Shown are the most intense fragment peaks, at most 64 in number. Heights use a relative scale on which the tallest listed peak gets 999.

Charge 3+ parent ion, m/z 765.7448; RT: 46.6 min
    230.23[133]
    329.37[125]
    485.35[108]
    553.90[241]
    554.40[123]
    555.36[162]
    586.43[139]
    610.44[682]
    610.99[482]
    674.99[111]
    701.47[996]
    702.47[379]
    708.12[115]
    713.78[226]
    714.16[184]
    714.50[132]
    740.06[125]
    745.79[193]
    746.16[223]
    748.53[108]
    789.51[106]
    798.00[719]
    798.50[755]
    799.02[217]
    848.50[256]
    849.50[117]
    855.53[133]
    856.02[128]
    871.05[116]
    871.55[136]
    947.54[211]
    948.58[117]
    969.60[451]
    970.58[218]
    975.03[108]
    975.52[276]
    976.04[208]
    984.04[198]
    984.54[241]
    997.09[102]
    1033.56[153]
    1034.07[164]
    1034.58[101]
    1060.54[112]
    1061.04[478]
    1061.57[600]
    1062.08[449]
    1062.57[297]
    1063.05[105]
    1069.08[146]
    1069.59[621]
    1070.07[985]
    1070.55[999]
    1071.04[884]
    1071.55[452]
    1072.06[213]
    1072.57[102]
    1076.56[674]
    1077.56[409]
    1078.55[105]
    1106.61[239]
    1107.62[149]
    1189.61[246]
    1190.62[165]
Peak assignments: {"329.37": "b1+", "485.35": "y6++", "553.90": "y7++", "555.36": "y4+", "586.43": "b3+ or b8-H2O++", "610.44": "y8++", "674.99": "y9++", "701.47": "b4+", "702.47": "b4+ M+1", "798.00": "y11++", "848.50": "b5+", "849.50": "b5+ M+1", "855.53": "y12++", "871.05": "b11++", "947.54": "b6+", "948.58": "b6+ M+1", "969.60": "y6+", "970.58": "y6+ M+1", "984.04": "y14++", "1061.04": "b14++", "1076.56": "b7+", "1077.56": "b7+ M+1", "1106.61": "y7+", "1107.62": "y7+ M+1", "1189.61": "b8+", "1190.62": "b8+ M+1"}
Peptide: [TMT6plex]-VQEDFVEIHGK[TMT6plex]HNER (99%)
Modified residues: a TMT 6/10/11-plex tag on the N-terminus and a TMT 6/10/11-plex tag on K11 | Elemental formula: C95[13C]8H161N27[15N]2O30 | Theoretical neutral mass: 2294.2173 Da | Error: -2.1 ppm | Explained intensity: 42% | Protein: Alpha-crystallin A chain (CRYAA, P02470) | Species: Bos taurus | Order not fixed by the main ion series: Q2-E3, G10-K11, H12-E14

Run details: Species listed for the study: Homo sapiens and Bos taurus. Sample conditions: material: eye lens; extract: tryptic peptides, high-pH reversed-phase fraction; fraction: 4. Cleavage enzyme: trypsin. Acquisition details: instrument Orbitrap Fusion Lumos, fragmentation CID. Low-resolution MS/MS; allow 0.5 m/z on fragment masses.